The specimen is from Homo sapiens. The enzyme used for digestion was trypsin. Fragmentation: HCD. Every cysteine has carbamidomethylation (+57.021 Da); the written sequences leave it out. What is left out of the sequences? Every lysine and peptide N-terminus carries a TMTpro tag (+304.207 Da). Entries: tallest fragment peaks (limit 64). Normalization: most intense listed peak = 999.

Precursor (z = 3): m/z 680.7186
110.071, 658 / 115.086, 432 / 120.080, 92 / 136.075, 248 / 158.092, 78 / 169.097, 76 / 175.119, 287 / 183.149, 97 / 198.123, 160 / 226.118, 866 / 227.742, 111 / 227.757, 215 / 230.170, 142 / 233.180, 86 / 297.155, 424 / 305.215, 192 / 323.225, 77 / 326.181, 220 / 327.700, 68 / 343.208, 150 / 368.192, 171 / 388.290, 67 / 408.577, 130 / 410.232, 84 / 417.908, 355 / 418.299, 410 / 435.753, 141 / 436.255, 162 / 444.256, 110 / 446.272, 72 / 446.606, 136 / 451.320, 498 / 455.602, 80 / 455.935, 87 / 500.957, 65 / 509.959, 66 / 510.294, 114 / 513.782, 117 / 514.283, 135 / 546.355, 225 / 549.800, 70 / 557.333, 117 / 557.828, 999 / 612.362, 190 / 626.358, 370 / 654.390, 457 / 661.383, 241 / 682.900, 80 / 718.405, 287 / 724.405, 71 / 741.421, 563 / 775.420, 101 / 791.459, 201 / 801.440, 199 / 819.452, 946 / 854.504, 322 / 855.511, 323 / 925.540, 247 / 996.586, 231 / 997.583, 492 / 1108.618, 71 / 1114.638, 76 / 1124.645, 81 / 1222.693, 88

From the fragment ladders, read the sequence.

The precursor has m/z 680.7186 and charge 3+, which gives a neutral mass of 2039.134 Da.

The y ions, taken from the C-terminus, build up from water plus a proton (19.018):
y1 175.119: +156.101 = R
y3 343.208: +168.089 = a mass that would fit A + P
y4 444.256: +101.048 = T
y5 557.333: +113.077 = L/I
y6 654.390: +97.057 = P
y7 741.421: +87.031 = S
y8 854.504: +113.083 = L/I
y9 925.540: +71.036 = A
y10 996.586: +71.046 = A
y11 1124.645: +128.059 = Q
How far from the last y ion to MH+? 915.50 = an unread stretch

Starting from a proton (1.007), the b series reads from the N-terminus:
b1 418.299: +417.292 = L/I with the terminal +304.21
b2 546.355: +128.056 = Q
b3 661.383: +115.028 = D
b4 718.405: +57.022 = G
b5 819.452: +101.047 = T

The complement of y 1124.645 lies 97.05 from b 819.452: P

What the steps support is LQDGTPQAALSPLT[168.089]R; they leave the rest open. Leu and Ile weigh the same, so both are written L.

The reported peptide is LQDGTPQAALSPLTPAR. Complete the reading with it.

168.089: PA, 168.090 by calculation
Calculated mass 2039.134 Da; observed 2039.134 Da.

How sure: 0.99
Identified fragments:
mz,ion
819.452,b5
741.421,y7
654.390,y6
297.155,int(PQA)
418.299,b1
855.511,y8 M+1
854.504,y8
718.405,b4
175.119,y1
925.540,y9
661.383,b3
996.586,y10
546.355,b2
326.181,y3-NH3
791.459,a5
801.440,b5-H2O
305.215,tag ion
368.192,int(PQAA)
343.208,y3
557.333,y5
444.256,y4
1124.645,y11
158.092,y1-NH3
724.405,y7-NH3
327.700,y6 2+